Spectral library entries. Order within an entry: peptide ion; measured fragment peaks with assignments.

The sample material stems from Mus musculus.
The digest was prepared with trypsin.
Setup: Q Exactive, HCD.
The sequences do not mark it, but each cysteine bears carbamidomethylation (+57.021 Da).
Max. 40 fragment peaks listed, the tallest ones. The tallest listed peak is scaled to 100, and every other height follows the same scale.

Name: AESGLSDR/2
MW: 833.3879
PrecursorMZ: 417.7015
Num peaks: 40
60.05 11 Imm-S
70.07 26
72.08 25
74.06 10
84.04 19 Imm-E-H2O
84.08 14
86.10 80 Imm-L/I
101.07 18
102.06 53 Imm-E
112.09 10 Imm-R-NH3
120.08 39
129.07 14
129.10 33
130.09 15
147.11 33
155.08 27
158.09 43 y1-NH3
173.09 100 a2
173.13 83 int(LS-CO)
175.12 75 y1
197.13 60
201.09 59 b2
201.12 15 int(LS)
215.14 17
233.17 31
258.14 14 int(SGL)
377.18 27 y3
400.17 9
409.20 25
434.22 17
462.22 16
490.26 10 y4
505.26 10
547.28 25 y5
557.27 14
573.25 10
574.30 11
591.26 16
592.25 9
634.31 95 y6
Posterior probability: 99%

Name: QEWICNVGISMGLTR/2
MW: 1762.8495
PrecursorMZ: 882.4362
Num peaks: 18
124.87 8
126.06 8
145.87 10
159.09 33 Imm-W
168.59 9
175.12 11 y1
219.06 54
264.75 11
292.92 12
531.09 16
664.35 30 y6
821.99 15
834.45 93 y8
1047.58 23 y10
1207.61 100 y11
1225.69 24
1320.67 22 y12
1506.78 20 y13
Posterior probability: 99%

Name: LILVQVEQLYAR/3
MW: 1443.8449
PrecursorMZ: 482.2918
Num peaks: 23
102.06 67 Imm-E
136.08 31 Imm-Y
137.16 17
175.12 42 y1
185.16 27 int(LV-CO)
199.18 100 a2
213.16 21 int(LV)
219.06 37
227.18 36 b2
228.13 21 int(VQ)
237.67 18
254.96 16
264.02 29
340.26 41 b3
341.22 23 int(LVQ)
349.44 19
409.22 41 y3
441.21 21
522.30 38 y4
633.33 29 y5-NH3
650.36 80 y5
1449.35 23
1481.71 23
Posterior probability: 99%